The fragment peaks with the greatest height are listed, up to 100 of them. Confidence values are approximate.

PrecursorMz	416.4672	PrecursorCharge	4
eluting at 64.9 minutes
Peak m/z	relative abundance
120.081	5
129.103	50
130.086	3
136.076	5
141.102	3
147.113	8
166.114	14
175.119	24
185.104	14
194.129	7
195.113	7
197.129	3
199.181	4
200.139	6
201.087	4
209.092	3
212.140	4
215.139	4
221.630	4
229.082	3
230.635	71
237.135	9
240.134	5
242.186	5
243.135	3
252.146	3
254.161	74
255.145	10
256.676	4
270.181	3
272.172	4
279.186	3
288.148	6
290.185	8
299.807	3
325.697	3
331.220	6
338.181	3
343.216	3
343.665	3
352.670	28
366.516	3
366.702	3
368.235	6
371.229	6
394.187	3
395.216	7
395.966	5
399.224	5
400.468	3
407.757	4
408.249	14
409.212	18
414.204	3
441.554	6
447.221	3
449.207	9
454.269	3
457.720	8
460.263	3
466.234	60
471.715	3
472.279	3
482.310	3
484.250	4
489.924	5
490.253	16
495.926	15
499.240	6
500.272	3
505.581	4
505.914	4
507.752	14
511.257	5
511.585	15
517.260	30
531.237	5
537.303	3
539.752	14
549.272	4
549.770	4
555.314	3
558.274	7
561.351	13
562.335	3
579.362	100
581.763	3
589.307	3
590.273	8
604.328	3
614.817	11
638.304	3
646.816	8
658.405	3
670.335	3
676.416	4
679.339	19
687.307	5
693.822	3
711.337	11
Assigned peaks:
mz,ion
175.119,y1
331.220,y2
166.114,y2++
460.263,y3
230.635,y3++
288.148,y4++
352.670,y5++
409.212,y6++
466.234,y7++
539.752,y8++
590.273,y9++
646.816,y10++
711.337,y11++
517.260,y12+++
242.186,b2
371.229,b3
366.702,b6++
221.630,y3-H2O++
687.307,y5-NH3
343.665,y5-H2O++
457.720,y7-NH3++
507.752,y8-CH4SO++
531.237,y8-NH3++
558.274,y9-CH4SO++
581.763,y9-NH3++
614.817,y10-CH4SO++
638.304,y10-NH3++
679.339,y11-CH4SO++
400.468,p-CH4SO++++
472.279,int. KELT
Top candidate: IKELTM[+15.9949]NIEDERR (99%)
Theoretical neutral mass: 1661.8407 Da | Precursor mass error: -0.6 ppm | Precursor neutral mass: 1661.840 Da

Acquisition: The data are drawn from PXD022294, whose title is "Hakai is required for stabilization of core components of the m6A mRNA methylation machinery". Taxon: Drosophila melanogaster. Sample conditions: strain: S2R+; material: cells; genotype: control knockdown (lacZ dsRNA). Protein cleavage by trypsin. MS2 spectra: HCD, acquired on Q Exactive Plus.